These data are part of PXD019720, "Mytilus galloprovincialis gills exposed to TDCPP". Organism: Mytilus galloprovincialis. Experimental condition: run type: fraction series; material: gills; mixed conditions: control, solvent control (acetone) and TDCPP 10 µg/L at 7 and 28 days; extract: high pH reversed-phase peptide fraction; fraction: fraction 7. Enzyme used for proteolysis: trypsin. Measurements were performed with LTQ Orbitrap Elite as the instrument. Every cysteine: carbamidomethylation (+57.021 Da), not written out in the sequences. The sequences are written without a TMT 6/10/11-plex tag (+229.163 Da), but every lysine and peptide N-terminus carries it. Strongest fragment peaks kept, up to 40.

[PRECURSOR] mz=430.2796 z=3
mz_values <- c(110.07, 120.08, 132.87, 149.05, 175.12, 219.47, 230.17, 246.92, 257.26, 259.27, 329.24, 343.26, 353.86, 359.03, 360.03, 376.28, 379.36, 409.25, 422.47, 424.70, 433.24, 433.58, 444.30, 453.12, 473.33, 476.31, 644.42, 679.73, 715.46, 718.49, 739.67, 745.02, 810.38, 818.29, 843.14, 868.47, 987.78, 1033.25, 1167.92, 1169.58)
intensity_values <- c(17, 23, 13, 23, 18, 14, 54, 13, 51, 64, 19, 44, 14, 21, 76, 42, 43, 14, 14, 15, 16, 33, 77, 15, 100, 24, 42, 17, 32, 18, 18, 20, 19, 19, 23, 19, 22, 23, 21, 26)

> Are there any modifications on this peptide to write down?
The answer is no.

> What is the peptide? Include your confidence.
LTISATPK [near certain, 99%]

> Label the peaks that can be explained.
y2 = 473.33, b2 = 444.30, whole tag = 230.17, b1 = 343.26, y1 = 376.28, b4 = 644.42, b5 = 715.46

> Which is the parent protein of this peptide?
Dolichyl-diphosphooligosaccharide--protein glycosyltransferase subunit 2 (MGAL_10B046486, A0A8B6DX16), residues 345 to 352.

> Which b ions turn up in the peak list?
b1, b2, b4 and b5.

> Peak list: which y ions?
y1 and y2.

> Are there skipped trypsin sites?
None present.